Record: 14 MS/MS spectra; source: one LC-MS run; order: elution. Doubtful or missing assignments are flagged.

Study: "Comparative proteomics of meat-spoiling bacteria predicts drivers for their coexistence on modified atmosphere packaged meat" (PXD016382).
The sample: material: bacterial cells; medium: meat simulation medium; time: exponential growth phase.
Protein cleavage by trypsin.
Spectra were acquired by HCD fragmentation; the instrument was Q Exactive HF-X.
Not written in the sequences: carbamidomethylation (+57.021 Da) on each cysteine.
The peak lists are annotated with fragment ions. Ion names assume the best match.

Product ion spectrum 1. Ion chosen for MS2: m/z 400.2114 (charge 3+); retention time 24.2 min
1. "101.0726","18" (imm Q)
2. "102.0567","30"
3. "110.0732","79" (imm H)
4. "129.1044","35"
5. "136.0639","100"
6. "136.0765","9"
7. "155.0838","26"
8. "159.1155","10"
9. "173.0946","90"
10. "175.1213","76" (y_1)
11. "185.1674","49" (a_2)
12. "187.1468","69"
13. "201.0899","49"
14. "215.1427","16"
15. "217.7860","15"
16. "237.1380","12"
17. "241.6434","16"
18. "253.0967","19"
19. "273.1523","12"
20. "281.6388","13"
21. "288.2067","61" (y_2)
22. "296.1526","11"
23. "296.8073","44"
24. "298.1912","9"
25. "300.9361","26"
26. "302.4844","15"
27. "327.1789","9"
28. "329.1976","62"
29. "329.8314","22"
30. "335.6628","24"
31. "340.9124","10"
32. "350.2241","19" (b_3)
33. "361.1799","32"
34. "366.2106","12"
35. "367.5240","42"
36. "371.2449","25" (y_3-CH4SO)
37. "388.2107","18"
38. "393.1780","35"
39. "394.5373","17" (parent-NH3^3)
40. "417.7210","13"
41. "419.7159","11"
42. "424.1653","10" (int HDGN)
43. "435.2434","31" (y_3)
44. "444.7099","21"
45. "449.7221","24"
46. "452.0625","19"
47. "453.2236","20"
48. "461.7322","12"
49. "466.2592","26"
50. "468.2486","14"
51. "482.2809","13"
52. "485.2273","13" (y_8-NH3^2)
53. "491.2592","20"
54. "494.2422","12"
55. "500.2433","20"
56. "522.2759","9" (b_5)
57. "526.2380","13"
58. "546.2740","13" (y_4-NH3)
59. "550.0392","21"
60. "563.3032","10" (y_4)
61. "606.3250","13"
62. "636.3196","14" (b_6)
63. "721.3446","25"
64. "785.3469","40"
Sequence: LVHDGNQM(ox)LR, probability 99%
PTMs: oxidation on M8 | Calculated mass: 1197.5924 Da

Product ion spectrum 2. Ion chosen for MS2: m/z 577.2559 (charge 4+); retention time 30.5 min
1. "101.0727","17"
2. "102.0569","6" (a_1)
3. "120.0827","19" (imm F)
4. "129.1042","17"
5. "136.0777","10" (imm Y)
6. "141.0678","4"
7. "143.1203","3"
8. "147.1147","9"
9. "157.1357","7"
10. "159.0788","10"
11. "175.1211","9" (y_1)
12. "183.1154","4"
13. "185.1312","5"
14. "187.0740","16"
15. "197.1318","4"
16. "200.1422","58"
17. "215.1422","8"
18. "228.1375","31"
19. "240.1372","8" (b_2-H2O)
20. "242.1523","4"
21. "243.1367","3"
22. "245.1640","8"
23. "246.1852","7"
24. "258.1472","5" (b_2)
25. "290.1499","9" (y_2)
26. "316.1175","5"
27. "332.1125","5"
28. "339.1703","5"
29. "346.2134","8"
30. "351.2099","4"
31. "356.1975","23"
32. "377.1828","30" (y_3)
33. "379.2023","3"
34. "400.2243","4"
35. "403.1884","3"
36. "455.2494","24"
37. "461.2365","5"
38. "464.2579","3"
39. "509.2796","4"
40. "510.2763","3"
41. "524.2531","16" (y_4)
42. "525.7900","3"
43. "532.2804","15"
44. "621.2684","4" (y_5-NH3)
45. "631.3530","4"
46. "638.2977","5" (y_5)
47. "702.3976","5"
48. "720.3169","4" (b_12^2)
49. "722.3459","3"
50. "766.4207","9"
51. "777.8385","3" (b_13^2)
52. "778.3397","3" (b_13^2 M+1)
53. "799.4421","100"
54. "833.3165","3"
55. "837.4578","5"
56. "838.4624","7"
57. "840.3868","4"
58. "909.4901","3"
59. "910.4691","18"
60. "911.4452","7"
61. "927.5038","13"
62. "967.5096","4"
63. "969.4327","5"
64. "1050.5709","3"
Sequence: EKTEEEAKSEYDDNNFSDR, probability 90%
PTMs: none | Calculated mass: 2304.9618 Da | Protein: ATP-dependent zinc metalloprotease FtsH (ftsH, A0A4R9CGJ7) | Protein positions: 704-722

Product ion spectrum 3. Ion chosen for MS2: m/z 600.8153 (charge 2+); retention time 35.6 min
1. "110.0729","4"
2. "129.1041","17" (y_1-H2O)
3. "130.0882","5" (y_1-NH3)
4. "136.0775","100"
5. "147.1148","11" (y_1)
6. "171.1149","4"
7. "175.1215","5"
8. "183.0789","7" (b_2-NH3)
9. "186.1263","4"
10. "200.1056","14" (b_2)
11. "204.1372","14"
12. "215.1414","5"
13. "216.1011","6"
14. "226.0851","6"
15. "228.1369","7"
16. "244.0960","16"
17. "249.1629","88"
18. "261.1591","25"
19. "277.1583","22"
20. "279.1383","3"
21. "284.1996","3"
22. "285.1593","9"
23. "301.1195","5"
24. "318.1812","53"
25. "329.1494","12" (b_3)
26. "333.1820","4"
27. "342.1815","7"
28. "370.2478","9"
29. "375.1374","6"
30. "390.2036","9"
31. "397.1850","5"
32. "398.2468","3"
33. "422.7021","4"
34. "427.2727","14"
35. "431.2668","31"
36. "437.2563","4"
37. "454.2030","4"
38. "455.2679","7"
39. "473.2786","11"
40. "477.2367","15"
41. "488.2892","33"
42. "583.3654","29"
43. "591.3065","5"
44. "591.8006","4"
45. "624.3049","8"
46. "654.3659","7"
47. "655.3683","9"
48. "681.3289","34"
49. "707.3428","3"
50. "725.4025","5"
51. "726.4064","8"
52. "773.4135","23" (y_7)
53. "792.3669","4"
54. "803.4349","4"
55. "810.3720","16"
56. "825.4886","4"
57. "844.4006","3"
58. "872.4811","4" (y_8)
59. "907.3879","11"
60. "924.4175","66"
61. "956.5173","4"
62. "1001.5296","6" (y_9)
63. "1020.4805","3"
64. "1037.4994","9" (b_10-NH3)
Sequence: AQEVPALSEEK, probability 90%
PTMs: none | Calculated mass: 1199.6034 Da | Protein: Peptidase (CKN69_02915, A0A7Z8CZN2) | Protein positions: 64-74
Probably co-isolated: YLNEGFSGGEK, 2+, precursor 600.79. Ions: b_2 277.1583, y_3 333.1820, y_4 390.2036, y_5 477.2367, y_6 624.3049, y_7 681.3289, y_8 810.3720, y_9 924.4175

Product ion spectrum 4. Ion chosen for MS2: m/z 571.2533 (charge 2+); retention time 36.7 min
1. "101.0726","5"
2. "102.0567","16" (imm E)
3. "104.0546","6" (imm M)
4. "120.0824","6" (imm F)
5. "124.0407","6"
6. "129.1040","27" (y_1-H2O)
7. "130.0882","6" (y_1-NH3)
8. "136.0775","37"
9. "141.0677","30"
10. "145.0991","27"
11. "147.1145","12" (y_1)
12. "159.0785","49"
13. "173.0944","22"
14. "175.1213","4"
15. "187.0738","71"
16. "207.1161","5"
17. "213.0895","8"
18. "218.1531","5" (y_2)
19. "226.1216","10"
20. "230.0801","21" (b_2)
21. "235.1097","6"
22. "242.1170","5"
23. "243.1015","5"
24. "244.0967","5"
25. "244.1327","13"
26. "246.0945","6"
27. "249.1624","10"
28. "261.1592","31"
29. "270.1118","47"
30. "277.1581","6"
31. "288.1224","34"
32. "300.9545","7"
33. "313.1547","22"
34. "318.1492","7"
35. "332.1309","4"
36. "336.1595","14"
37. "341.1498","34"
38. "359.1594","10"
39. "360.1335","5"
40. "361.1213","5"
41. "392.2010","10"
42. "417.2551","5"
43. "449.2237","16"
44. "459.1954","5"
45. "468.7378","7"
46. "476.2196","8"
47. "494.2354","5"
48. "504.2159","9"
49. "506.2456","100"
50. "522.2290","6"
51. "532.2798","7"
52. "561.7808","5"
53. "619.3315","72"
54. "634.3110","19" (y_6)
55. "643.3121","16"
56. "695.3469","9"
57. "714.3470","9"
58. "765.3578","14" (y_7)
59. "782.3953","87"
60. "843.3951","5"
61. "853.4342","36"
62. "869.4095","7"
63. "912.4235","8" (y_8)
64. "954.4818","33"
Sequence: DNFMSAEEAK, probability 90%
PTMs: none | Calculated mass: 1140.4757 Da | Protein: ATP-dependent Clp protease proteolytic subunit (clpP, A0A2R7ZYR3) | Protein positions: 172-181
Probably co-isolated: GETAYLGGMNK, 2+, precursor 570.78. Ions: b_2 187.0738, y_2 261.1592, b_3 288.1224, b_4 359.1594, y_3 392.2010, y_4 449.2237, y_5 506.2456, b_5 522.2290, y_6 619.3315, y_7 782.3953, y_8 853.4342, y_9 954.4818

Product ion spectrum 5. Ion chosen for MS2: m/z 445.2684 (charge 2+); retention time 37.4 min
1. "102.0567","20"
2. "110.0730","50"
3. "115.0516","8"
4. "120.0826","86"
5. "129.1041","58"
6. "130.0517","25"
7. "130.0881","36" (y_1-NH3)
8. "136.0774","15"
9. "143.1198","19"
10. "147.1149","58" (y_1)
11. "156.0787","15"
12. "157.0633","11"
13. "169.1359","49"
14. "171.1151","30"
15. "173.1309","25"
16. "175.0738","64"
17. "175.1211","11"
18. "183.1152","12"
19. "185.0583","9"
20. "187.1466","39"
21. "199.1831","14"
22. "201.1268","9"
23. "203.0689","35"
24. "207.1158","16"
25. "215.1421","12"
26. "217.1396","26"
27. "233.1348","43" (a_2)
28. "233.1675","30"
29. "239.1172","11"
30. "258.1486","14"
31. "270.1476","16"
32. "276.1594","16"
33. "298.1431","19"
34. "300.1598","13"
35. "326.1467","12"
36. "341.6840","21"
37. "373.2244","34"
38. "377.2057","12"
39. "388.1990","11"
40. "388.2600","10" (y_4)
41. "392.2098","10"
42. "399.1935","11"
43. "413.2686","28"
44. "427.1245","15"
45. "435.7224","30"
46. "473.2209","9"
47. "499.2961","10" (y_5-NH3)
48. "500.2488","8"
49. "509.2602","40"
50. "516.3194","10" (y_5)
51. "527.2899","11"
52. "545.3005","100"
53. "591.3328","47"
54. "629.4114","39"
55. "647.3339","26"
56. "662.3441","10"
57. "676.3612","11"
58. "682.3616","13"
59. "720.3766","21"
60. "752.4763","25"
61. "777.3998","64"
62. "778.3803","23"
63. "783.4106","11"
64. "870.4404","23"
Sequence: M(ox)ILQAGIK, probability 90%
PTMs: oxidation on M1 | Calculated mass: 888.5103 Da

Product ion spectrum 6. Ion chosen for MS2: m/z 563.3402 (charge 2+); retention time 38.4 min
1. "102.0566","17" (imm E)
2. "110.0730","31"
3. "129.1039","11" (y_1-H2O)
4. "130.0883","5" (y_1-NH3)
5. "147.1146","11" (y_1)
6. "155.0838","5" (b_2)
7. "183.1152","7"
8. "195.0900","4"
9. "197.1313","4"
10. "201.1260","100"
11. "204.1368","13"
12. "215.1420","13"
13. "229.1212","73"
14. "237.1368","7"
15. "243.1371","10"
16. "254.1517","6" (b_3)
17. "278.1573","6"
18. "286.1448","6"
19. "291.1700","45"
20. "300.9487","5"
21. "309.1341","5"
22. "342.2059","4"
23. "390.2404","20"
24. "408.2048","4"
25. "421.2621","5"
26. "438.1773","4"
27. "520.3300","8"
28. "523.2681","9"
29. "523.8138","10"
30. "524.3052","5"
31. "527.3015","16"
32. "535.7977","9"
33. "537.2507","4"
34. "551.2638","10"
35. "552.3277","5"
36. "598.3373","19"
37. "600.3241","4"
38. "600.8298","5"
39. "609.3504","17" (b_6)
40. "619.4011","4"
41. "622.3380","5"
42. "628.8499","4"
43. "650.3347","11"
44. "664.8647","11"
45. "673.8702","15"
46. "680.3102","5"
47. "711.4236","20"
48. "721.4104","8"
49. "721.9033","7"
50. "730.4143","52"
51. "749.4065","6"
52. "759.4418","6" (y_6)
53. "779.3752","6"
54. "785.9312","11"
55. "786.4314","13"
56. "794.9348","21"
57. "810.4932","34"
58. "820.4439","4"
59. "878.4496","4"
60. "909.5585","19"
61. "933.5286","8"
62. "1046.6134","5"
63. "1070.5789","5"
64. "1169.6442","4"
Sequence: GPVILEDVRK, probability 90%
PTMs: none | Calculated mass: 1124.6554 Da
Probably co-isolated: VELENGHVVLAHVSGK, 3+, precursor 563.32. Ions: y_2 204.1368, b_2 229.1212, y_3 291.1700, b_3 342.2059, y_4 390.2404, y_5 527.3015, y_6 598.3373, y_7 711.4236, b_7 779.3752, y_8 810.4932, b_8 878.4496, y_9 909.5585, y_10 1046.6134

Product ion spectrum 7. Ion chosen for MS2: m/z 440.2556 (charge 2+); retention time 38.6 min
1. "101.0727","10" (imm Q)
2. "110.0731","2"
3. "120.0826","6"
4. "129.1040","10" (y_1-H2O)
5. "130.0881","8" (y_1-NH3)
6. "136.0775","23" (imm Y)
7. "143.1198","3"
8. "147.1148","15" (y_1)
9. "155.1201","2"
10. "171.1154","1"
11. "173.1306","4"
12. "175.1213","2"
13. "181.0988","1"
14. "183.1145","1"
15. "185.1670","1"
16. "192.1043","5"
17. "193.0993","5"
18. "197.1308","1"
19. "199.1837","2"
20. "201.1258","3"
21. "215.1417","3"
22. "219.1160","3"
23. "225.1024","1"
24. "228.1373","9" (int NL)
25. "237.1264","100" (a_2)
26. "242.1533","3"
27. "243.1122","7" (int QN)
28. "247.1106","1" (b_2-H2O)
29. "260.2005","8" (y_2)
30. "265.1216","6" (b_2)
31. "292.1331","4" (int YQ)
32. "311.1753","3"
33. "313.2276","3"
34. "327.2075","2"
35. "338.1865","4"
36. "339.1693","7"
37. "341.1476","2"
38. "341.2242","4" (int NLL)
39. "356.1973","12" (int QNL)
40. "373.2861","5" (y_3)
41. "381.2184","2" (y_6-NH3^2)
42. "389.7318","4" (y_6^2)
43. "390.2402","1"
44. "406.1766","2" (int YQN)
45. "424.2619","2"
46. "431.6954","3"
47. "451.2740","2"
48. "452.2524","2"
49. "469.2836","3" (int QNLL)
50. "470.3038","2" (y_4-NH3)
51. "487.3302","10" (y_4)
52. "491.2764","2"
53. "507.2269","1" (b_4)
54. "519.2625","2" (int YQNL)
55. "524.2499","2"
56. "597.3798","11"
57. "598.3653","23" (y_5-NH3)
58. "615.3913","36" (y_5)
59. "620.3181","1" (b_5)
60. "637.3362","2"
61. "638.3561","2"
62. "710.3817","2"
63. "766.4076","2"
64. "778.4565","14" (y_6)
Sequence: TYQNLLK, probability 99%
PTMs: none | Calculated mass: 878.4862 Da

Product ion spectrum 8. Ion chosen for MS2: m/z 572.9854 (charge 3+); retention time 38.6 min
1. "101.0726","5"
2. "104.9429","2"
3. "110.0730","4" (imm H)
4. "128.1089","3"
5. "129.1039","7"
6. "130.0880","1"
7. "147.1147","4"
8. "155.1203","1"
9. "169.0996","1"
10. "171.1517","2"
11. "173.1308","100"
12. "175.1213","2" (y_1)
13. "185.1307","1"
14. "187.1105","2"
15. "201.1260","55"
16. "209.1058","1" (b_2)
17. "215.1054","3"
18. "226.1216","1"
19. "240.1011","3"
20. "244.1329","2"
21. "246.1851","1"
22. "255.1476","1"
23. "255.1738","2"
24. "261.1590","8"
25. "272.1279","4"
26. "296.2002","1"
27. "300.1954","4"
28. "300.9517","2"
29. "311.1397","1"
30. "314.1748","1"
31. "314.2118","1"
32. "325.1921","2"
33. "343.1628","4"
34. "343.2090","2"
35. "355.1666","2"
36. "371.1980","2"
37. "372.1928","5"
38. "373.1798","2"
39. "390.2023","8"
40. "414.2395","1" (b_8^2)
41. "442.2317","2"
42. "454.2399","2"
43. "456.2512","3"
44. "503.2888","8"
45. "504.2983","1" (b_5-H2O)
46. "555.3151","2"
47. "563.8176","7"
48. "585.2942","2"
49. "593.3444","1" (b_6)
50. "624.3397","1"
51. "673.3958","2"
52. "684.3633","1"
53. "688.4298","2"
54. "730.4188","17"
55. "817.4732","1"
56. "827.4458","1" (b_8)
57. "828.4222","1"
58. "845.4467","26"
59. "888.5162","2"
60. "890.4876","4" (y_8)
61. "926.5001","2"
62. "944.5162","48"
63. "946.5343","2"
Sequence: HAVITAPHPSPLSAYR, probability 55%; alternatively other, probability 45%
Probably co-isolated: TVVDGVAIENK, 2+, precursor 572.82. Ions: y_1 147.1147, b_2 201.1260, y_2 261.1590, b_3 300.1954, y_3 390.2023, y_4 503.2888, y_6 673.3958, y_7 730.4188, y_8 845.4467, y_9 944.5162

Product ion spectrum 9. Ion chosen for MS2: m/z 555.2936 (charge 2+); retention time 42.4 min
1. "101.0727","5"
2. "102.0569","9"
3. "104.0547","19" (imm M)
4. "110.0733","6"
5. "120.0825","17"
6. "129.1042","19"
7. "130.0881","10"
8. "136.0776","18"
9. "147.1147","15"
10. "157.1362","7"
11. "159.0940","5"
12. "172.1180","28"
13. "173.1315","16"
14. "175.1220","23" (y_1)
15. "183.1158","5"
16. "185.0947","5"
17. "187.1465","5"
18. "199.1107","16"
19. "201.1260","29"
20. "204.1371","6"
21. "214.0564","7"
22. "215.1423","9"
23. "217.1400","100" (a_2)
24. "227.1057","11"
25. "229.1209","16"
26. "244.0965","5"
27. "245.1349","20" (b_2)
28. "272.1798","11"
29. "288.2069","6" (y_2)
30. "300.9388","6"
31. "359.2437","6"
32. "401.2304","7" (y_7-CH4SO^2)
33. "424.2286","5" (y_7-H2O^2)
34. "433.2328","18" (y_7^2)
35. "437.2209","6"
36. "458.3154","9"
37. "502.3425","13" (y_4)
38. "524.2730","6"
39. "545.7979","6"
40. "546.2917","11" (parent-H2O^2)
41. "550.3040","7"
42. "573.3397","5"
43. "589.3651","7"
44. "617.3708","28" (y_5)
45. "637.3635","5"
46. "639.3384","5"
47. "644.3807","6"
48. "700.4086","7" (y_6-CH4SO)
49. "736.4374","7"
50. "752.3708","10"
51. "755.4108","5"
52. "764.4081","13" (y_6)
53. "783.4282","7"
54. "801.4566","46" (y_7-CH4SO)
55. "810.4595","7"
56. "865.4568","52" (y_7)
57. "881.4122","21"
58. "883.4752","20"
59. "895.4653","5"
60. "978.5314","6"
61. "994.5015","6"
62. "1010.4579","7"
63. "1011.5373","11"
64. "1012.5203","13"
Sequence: MITM(ox)DTIIR, probability 99%
PTMs: oxidation on M4 | Calculated mass: 1108.5621 Da | Protein: Peptide deformylase (def, A0AAW8RAZ5) | Protein positions: 1-9
Probably co-isolated: VEESDLFDR, 2+, precursor 555.27. Ions: b_2 229.1209, y_3 437.2209, y_4 550.3040, y_6 752.3708, y_7 881.4122, y_8 1010.4579

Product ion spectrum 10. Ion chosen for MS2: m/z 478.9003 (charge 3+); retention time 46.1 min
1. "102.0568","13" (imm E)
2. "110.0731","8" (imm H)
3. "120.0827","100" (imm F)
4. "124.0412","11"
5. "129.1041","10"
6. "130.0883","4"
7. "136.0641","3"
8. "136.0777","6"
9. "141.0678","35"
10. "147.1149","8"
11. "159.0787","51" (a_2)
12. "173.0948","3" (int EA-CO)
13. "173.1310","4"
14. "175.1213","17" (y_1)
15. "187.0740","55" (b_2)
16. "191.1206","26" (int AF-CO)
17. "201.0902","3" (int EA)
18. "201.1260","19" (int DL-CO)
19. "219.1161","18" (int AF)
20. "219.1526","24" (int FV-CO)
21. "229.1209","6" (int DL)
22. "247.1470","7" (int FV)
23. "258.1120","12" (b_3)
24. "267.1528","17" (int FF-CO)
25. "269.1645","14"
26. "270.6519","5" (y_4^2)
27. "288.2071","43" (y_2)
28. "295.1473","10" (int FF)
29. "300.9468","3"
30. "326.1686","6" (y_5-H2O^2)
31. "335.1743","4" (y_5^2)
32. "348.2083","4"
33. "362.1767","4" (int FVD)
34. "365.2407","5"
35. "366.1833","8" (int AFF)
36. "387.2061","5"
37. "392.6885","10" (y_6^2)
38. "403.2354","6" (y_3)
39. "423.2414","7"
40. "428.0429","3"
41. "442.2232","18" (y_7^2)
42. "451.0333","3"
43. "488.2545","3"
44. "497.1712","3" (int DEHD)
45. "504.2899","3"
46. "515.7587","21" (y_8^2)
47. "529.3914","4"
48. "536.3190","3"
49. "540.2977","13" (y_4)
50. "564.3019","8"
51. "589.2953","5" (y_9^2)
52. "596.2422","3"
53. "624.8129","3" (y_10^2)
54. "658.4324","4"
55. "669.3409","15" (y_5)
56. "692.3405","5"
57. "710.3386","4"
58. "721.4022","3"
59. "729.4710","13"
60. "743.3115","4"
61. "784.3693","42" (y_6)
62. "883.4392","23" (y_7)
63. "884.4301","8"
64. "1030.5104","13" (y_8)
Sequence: GEAFFVDEHDLR, probability 99%
PTMs: none | Calculated mass: 1433.6575 Da

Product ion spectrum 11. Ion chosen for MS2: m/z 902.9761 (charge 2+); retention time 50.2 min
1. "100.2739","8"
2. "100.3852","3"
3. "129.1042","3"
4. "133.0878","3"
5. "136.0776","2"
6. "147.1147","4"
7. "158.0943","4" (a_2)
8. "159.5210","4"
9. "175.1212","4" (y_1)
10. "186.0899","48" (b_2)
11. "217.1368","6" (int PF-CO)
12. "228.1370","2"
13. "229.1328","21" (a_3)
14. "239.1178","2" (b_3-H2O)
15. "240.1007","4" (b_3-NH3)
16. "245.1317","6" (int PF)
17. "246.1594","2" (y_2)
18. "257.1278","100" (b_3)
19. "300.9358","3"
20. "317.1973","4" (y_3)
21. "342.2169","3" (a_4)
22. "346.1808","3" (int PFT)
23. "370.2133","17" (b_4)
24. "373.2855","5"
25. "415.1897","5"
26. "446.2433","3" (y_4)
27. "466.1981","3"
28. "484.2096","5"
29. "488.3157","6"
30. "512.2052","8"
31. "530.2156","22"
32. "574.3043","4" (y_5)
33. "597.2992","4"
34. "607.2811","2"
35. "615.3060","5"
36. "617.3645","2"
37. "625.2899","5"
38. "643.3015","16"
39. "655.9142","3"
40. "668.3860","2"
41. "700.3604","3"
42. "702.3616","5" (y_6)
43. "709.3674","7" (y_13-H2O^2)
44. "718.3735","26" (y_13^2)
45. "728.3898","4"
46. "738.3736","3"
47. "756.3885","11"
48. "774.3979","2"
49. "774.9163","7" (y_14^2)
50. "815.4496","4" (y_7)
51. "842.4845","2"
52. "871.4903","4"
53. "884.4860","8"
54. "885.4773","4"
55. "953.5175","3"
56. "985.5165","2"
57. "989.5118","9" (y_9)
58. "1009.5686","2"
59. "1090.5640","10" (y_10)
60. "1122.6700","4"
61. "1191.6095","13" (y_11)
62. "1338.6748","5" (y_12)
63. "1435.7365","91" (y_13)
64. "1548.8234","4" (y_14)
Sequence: NAALPFTTSSLQQEAAR, probability 99%
PTMs: none | Calculated mass: 1803.9115 Da | Protein: DNA topoisomerase 1 (topA, A0AAW8RFP7) | Protein positions: 250-266

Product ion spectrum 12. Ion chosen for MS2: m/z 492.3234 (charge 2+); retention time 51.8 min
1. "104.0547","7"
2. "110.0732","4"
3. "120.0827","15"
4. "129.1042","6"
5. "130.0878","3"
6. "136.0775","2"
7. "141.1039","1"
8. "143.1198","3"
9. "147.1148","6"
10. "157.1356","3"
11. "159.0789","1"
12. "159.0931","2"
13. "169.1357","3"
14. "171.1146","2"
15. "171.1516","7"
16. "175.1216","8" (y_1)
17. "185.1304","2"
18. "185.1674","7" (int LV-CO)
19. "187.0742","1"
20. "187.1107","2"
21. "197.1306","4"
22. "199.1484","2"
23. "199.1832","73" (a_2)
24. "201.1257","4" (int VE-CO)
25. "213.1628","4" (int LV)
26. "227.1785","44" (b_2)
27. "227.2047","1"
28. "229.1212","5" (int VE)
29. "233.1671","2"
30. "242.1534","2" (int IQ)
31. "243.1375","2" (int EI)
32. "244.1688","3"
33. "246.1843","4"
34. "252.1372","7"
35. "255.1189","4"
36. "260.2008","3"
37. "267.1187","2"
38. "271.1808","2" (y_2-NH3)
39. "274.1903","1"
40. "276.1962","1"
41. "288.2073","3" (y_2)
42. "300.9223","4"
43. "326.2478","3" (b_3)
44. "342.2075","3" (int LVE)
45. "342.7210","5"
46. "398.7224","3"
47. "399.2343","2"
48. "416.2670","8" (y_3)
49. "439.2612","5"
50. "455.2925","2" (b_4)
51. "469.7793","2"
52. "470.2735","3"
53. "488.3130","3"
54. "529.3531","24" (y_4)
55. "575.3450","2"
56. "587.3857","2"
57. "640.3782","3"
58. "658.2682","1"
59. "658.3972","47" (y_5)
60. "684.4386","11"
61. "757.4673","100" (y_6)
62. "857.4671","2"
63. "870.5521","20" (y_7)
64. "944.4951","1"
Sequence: ILVEIQIR, probability 99%
PTMs: none | Calculated mass: 982.6175 Da

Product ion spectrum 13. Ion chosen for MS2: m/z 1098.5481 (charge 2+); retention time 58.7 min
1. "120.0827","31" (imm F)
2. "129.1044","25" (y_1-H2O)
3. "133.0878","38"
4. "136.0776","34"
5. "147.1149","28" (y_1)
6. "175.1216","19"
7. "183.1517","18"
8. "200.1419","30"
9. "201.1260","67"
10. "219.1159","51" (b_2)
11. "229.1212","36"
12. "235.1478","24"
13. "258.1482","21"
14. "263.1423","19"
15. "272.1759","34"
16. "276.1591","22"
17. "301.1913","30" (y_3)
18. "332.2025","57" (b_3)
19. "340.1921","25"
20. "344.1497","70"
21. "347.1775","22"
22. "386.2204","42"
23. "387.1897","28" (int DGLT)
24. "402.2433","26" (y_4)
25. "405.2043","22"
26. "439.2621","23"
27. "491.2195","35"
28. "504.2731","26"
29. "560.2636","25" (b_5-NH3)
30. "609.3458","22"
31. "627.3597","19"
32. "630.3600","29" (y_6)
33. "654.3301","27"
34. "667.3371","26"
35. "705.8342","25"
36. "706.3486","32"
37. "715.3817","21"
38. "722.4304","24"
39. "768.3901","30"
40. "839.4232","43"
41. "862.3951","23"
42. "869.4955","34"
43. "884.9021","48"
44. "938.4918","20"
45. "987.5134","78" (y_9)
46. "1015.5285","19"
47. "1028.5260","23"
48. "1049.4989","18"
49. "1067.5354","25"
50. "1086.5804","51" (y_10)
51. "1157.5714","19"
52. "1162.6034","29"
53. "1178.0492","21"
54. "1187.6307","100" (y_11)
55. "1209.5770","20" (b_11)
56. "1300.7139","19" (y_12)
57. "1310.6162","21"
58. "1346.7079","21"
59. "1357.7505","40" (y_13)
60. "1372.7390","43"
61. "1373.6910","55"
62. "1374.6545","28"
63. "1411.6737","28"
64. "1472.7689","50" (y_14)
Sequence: FAIMNM(ox)DGLTVDEIDLTGPK, probability 85%; alternatively FAIM(ox)NMDGLTVDEIDLTGPK, probability 5%
Localization is not certain.
PTMs: oxidation on M6 | Calculated mass: 2195.0490 Da | Protein: Valine--tRNA ligase (valS, A0AAW8RCY7) | Protein positions: 584-603
Probably co-isolated: DIDFLFEHQHQWGDLTNEEVATYVEEK, 3+, precursor 1098.19. Ions: b_2 229.1212, y_2 276.1591, b_3 344.1497, y_3 405.2043, b_4 491.2195, y_4 504.2731, y_5 667.3371, y_6 768.3901, y_7 839.4232, y_8 938.4918, y_9 1067.5354, y_12 1411.6737

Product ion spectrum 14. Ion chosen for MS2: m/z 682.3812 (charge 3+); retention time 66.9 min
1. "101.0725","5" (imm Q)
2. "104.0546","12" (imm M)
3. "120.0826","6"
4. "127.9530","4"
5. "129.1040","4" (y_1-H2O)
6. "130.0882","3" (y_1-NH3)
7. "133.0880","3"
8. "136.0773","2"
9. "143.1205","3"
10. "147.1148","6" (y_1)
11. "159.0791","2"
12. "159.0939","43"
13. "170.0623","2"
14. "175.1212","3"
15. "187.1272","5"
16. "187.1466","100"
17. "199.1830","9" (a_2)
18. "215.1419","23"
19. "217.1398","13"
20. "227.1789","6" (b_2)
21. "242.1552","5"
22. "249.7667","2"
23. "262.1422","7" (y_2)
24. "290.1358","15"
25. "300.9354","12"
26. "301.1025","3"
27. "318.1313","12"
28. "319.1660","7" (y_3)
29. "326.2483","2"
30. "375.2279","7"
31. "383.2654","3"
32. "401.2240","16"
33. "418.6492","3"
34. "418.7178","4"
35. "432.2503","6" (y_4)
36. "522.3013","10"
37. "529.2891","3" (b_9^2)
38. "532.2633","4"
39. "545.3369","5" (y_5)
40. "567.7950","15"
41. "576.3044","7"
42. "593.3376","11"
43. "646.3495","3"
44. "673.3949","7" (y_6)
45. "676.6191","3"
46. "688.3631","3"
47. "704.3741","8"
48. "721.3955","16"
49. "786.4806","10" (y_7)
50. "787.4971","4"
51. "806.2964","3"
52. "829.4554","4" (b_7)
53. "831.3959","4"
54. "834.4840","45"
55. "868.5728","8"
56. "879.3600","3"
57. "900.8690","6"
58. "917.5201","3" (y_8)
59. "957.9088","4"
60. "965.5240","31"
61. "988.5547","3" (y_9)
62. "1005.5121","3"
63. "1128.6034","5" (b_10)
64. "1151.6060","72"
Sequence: LLDKVEMLDAMIQIIGDK, probability 90%
PTMs: none | Calculated mass: 2044.0948 Da | Protein: Transcriptional regulator CtsR (CKN69_07440, A0A7Z8D0G6) | Protein positions: 75-92
Probably co-isolated: TIWMLQAFLDK, 2+, precursor 683.37. Ions: b_2 215.1419, y_3 375.2279, b_3 401.2240, y_4 522.3013, b_4 532.2633, y_5 593.3376, y_6 721.3955, y_7 834.4840, y_8 965.5240, y_9 1151.6060